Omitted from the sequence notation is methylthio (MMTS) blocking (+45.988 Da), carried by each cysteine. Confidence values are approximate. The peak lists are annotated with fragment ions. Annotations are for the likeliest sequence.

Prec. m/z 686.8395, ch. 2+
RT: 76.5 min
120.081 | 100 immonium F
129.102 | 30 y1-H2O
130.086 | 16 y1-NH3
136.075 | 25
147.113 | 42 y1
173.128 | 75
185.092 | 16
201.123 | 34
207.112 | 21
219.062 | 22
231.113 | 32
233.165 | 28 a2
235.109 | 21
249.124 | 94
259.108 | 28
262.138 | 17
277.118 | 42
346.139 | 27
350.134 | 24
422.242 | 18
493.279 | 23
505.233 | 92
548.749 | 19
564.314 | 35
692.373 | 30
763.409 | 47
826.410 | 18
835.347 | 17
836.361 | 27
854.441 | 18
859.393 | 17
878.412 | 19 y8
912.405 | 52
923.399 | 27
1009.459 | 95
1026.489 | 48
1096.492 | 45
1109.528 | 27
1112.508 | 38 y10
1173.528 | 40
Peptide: IFSFSADSELEK [80%] / something else [20%]
Measured neutral mass: 1371.664 Da
Probable co-eluting peptide: EFSPCAQAAFQK, 2+, precursor 686.81. Ions: b2 277.12, y3 422.24, y4 493.28, y5 564.31, y6 692.37, y7 763.41, y8 912.41, y9 1009.46, y10 1096.49

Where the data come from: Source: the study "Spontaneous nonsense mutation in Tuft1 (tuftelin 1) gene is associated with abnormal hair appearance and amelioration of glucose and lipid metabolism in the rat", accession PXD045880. The biological material was derived from Rattus norvegicus. Recorded for this sample: strain: BXH6 recombinant inbred; material: liver; genotype: Tuft1 nonsense mutant. Protease for the digest: trypsin. Run on Orbitrap Exploris 480, fragmented with HCD.